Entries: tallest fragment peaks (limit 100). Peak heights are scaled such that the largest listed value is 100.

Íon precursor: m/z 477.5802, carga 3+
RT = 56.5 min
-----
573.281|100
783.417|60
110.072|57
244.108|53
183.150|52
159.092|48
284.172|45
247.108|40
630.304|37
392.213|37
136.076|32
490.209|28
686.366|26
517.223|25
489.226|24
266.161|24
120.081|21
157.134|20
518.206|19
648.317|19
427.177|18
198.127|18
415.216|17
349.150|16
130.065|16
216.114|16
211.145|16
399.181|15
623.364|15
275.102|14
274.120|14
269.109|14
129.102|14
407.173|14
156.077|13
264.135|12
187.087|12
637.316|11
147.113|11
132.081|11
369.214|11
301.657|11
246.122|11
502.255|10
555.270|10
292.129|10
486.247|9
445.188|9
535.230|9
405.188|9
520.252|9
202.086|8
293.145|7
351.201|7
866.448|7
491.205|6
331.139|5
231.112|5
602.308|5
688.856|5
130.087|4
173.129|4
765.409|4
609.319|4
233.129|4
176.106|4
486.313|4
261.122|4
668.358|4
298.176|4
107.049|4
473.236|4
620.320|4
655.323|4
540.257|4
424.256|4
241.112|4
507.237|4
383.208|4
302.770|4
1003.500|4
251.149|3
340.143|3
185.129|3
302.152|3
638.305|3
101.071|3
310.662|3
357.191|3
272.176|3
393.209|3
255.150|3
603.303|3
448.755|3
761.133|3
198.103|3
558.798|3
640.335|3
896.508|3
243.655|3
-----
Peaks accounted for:
- 147.11: y1
- 284.17: y2
- 415.22: y3
- 486.25: y4
- 573.28: y5
- 686.37: y6
- 783.42: y7
- 392.21: y7++
- 896.51: y8
- 448.76: y8++
- 292.13: b2
- 349.15: b3
- 535.23: b4
- 648.32: b5
- 129.10: y1-H2O
- 130.09: y1-NH3
- 266.16: y2-H2O
- 555.27: y5-H2O
- 668.36: y6-H2O
- 765.41: y7-H2O
- 383.21: y7-H2O++
- 274.12: b2-H2O
- 275.10: b2-NH3
- 331.14: b3-H2O
- 517.22: b4-H2O
- 518.21: b4-NH3
- 630.30: b5-H2O
- 101.07: a1
- 264.14: a2
- 507.24: a4
- 620.32: a5
- 183.15: int. LP-CO
- 211.15: int. LP
- 216.11: int. GW-CO
- 241.11: int. MH-CO
- 244.11: int. GW
- 269.11: int. MH
- 298.18: int. PIS
- 340.14: int. AMH
- 357.19: int. GWL
- 369.21: int. PISA
- 407.17: int. YGW
- 427.18: int. SAMH
- 520.25: int. YGWL
- 637.32: int. PISAMH
- 110.07: immonium H
- 136.08: immonium Y
- 159.09: immonium W
Best match: QYGWLPISAMHK, secure, 99%
Chemical formula: C67H99N17O16S
Mass error: +0.8 ppm
Bonds covered: 10 of 11
Species: Drosophila melanogaster
Measured neutral mass: 1429.719 Da
Order taken from the database: Q1-Y2

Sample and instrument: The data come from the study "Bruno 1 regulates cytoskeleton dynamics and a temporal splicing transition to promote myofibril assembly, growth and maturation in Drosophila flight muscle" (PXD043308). Species: Drosophila melanogaster. The sample: material: flight muscle. The peptides come from proteins digested with trypsin. Peptides were fragmented with HCD and the spectra were recorded on Q Exactive HF.